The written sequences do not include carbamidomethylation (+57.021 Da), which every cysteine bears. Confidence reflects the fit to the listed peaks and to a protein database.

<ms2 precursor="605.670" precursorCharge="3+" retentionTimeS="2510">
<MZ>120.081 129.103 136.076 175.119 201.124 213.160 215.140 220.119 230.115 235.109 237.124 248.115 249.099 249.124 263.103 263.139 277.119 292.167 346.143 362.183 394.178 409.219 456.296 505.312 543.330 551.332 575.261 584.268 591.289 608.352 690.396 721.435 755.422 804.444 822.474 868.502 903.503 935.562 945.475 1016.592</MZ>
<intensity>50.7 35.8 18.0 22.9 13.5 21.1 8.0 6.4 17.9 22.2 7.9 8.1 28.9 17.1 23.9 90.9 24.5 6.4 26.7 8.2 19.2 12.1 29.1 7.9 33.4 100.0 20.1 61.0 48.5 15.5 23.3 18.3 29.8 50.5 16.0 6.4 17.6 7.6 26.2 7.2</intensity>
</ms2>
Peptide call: QHIYKEIVNFSPIAR [near certain]
Modified residues: none
Elemental formula: C84H131N23O22
Calculated monoisotopic mass: 1813.9839 Da
Explained intensity: 30%
Cleavages seen: 7 of 14
Protein's organism: Homo sapiens
Peak labels: [(175.119, "y1"), (456.296, "y4"), (543.330, "y5"), (690.396, "y6"), (804.444, "y7"), (903.503, "y8"), (1016.592, "y9"), (248.115, "b2-H2O"), (249.099, "b2-NH3"), (362.183, "b3-NH3"), (120.081, "imm. F"), (136.076, "imm. Y")]

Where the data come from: The sample is from Homo sapiens. The protease here was trypsin. Dissociation method: HCD.